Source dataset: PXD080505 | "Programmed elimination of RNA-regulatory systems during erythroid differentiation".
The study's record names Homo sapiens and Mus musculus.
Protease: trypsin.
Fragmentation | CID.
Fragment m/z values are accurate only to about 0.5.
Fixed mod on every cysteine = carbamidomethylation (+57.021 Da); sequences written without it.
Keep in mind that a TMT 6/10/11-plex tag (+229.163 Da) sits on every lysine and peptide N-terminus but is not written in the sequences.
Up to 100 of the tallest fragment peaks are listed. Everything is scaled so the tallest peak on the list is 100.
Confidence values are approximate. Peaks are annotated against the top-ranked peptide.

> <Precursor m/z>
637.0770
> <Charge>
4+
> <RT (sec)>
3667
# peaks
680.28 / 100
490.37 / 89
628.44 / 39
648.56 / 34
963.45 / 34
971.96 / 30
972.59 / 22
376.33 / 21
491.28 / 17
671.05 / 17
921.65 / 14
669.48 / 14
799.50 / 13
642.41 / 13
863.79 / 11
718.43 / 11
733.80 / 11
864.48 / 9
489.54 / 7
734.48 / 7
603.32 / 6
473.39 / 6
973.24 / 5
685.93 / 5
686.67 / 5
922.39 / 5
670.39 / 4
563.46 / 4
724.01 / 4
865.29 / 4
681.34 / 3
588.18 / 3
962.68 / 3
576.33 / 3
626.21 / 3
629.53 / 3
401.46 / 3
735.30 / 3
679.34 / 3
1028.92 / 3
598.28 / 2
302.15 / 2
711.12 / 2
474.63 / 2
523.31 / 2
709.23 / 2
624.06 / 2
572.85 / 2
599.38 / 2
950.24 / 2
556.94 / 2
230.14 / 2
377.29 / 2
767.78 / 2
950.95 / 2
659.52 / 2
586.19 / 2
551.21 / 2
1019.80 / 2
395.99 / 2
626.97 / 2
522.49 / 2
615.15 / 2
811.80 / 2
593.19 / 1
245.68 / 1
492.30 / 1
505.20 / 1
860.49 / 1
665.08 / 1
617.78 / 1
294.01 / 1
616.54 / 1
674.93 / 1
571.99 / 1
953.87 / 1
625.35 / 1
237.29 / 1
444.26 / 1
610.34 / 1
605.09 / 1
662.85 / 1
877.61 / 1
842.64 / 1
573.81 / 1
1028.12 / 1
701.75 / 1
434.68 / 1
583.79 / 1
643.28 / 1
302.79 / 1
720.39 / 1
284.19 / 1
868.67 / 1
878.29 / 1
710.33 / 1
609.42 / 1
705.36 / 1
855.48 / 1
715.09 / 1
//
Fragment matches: y1 +K (376.33); y2 +N (490.37); y3 +L (603.32); y10 2+ (711.12); b8 2+ (563.46); b10 2+ +LV (669.48); b11 2+ +E (733.80); b12 2+ +M (799.50); b13 2+ +E (863.79); b14 2+ +D (921.65); b15 2+ +T (971.96); y2-NH3 (473.39); y1 iso1 (377.29); y2 iso1 (491.28)
Putative peptide: LDSAEDQHLVEMEDTLNK
Confidence: confident, 99%
Modifications: only the fixed ones
Chemical formula: C102[13C]8H179N25[15N]2O39S
Error: +0.2 ppm
Bonds covered: 9 of 17
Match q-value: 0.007
Source protein: CAP-Gly domain-containing linker protein 1 (Clip1, Q922J3)